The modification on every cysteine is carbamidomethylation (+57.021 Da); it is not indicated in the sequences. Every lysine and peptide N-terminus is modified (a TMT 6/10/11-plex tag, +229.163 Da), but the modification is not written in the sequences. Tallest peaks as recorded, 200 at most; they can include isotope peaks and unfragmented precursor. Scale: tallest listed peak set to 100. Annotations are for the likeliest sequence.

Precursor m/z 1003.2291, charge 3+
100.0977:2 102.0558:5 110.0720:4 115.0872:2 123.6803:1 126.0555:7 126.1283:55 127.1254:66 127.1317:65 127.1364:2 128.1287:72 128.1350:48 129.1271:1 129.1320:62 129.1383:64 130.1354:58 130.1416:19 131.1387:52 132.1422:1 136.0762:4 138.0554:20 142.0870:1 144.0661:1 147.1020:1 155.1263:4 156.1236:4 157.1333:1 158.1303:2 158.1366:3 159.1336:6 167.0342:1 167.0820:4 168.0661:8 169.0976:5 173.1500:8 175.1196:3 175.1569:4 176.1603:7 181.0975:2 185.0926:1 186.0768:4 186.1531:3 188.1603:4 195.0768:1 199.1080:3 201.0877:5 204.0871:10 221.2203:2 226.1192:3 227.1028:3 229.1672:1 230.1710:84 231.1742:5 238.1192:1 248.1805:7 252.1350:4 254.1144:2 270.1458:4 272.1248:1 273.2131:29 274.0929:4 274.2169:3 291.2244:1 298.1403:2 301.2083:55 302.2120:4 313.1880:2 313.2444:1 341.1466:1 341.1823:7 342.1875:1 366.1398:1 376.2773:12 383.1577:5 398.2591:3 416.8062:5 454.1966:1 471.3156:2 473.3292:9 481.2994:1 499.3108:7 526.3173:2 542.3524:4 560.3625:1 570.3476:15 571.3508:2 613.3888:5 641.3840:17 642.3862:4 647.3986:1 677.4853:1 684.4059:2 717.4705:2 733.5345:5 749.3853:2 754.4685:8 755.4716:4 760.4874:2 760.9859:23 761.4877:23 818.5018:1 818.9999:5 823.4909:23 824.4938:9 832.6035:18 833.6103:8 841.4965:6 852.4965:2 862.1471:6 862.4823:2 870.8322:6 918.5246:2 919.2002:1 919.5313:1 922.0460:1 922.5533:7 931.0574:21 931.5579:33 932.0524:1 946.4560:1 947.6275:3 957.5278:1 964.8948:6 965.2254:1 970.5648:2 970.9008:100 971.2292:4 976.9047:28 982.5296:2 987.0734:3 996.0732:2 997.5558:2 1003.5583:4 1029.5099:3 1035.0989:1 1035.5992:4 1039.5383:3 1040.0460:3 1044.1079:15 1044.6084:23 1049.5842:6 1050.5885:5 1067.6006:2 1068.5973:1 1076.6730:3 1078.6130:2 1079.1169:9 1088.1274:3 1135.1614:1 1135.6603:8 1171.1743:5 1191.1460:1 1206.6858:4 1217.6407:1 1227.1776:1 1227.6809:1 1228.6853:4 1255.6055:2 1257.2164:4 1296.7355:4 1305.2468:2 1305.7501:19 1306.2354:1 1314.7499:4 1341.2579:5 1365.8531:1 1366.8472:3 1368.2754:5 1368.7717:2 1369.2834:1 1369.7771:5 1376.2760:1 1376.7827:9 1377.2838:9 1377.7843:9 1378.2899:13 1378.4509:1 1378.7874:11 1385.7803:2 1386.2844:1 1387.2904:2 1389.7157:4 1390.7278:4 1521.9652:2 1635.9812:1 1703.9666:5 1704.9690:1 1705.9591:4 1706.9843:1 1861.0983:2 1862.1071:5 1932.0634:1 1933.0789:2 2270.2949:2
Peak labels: 376.2773 y1 +K; 733.5345 y2 +K; 832.6035 y3 +V; 416.8062 y3^2+; 947.6275 y4 +D; 1076.6730 y5 +E; 717.4705 y6^2+ +K; 760.9859 y7^2+ +S; 1635.9812 y8 +D; 818.5018 y8^2+; 1861.0983 y10 +PQ; 931.0574 y10^2+; 1044.1079 y12^2+ +PE; 301.2083 b1 +A; 398.2591 b2 +P; 499.3108 b3 +T; 570.3476 b4 +A; 641.3840 b5 +A; 754.4685 b6 +L; 922.0460 y10-H2O^2+; 987.0734 y11-NH3^2+; 1035.0989 y12-H2O^2+; 1035.5992 y12-NH3^2+; 1078.6130 y13-H3PO4^2+; 1135.1614 y14-H3PO4^2+; 1305.2468 y18-H3PO4^2+; 481.2994 b3-H2O; 823.4909 b7-H3PO4; 1049.5842 b9-H3PO4; 1389.7157 b12-H3PO4; 1039.5383 b16-H3PO4^2+; 273.2131 a1; 471.3156 a3; 542.3524 a4; 613.3888 a5; 970.5648 parent-H3PO4^3+; 997.5558 parent-NH3^3+; 252.1350 internal-PTA-H2O; 270.1458 internal-PTA; 341.1466 internal-PQD; 341.1823 internal-PTAA; 102.0558 imm E; 230.1710 cleaved tag; 126.1283 reporter; 127.1254 reporter; 127.1317 reporter; 127.1364 reporter; 128.1287 reporter; 128.1350 reporter; 129.1271 reporter; 129.1320 reporter; 129.1383 reporter; 130.1354 reporter; 130.1416 reporter; 131.1387 reporter; 132.1422 reporter 13C; 231.1742 cleaved tag 13C; 274.2169 a1 13C; 302.2120 b1 13C; 342.1875 internal-PTAA 13C; 571.3508 b4 13C; 642.3862 b5 13C; 755.4716 b6 13C; 761.4877 y7^2+ 13C; 824.4938 b7-H3PO4 13C; 833.6103 y3 13C; 931.5579 y10^2+ 13C; 932.0524 y10^2+ 13C2; 1040.0460 b16-H3PO4^2+ 13C; 1044.6084 y12^2+ 13C; 1050.5885 b9-H3PO4 13C; 1390.7278 b12-H3PO4 13C
Best candidate: APTAALS(ph)PEPQDSKEDVKK
Est. probability: 99%
Calculated monoisotopic mass: 3006.6450 Da
Intensity explained: 66%
Observed mass: 3006.665 Da

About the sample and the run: Species sampled: Mus musculus. Sample conditions: method: TMT labelled, phosphopeptide enrichment, LC-MS/MS. Enzyme used for proteolysis: trypsin. Note that fragmentation was by HCD.